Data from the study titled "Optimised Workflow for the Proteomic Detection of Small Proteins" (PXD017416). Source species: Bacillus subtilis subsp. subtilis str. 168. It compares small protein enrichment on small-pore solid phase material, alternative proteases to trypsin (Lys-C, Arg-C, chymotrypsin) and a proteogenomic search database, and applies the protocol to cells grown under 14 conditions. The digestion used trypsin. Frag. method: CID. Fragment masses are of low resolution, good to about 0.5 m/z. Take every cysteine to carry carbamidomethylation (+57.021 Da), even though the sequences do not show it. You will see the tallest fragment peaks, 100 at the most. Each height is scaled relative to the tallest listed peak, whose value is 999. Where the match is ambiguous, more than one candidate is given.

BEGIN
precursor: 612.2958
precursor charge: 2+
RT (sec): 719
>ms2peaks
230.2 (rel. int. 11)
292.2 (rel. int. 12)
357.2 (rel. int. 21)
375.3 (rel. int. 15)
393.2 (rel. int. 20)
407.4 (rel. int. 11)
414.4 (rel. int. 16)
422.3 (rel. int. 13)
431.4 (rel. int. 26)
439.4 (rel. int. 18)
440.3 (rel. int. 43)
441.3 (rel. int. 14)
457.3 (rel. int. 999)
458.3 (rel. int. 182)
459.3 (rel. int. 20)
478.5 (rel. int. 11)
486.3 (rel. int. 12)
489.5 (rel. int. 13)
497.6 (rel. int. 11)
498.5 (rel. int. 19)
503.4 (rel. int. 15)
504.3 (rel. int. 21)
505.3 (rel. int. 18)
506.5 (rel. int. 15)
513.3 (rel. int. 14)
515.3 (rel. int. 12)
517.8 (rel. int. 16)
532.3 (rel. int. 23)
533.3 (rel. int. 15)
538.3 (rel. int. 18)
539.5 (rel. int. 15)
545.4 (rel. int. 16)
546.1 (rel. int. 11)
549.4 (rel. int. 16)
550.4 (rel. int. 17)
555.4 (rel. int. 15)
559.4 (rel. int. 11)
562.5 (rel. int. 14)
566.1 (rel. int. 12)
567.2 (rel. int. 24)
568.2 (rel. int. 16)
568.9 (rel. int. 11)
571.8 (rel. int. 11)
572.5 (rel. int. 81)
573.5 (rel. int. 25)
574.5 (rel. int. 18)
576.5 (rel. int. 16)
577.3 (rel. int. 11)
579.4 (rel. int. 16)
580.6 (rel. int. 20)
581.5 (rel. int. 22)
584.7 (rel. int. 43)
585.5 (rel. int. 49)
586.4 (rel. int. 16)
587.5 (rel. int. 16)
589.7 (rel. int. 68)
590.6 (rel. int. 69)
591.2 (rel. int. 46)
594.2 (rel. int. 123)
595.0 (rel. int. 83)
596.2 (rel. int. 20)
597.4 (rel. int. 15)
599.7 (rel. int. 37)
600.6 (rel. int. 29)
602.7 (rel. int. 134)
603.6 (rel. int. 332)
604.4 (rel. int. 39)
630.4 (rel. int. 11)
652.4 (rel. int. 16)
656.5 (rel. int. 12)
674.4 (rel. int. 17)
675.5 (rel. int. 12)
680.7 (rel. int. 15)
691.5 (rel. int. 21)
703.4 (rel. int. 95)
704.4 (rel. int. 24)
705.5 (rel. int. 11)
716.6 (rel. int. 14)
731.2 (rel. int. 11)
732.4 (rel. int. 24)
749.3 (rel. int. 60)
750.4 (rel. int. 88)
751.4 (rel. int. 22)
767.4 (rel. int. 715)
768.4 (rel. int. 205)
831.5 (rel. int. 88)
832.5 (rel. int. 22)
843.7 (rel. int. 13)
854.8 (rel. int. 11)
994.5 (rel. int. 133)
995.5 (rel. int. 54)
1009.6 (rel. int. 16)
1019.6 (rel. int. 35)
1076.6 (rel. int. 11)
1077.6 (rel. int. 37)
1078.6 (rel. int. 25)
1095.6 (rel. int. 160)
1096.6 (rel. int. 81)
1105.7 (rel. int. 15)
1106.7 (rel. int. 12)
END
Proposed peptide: KTYQMDPANR - 0.99
Elemental formula: C51H82N16O17S | Precursor error: +0.5 ppm | Protein: Delta-aminolevulinic acid dehydratase (hemB, P30950) | Residues: 218-227 | Measured neutral mass: 1222.577 Da
Peaks accounted for: 393.2 is b3, 440.3 is y4-NH3, 441.3 is y4-NH3 isotope, 457.3 is y4, 458.3 is y4 isotope, 504.3 is b4-NH3, 572.5 is y5, 573.5 is y5 isotope, 603.6 is precursor-H2O^2+, 703.4 is y6, 704.4 is y6 isotope, 749.3 is b6-H2O, 750.4 is b6-NH3, 751.4 is b6-NH3 isotope, 767.4 is b6, 768.4 is b6 isotope, 831.5 is y7, 832.5 is y7 isotope, 994.5 is y8, 995.5 is y8 isotope, 1077.6 is y9-H2O, 1095.6 is y9, 1096.6 is y9 isotope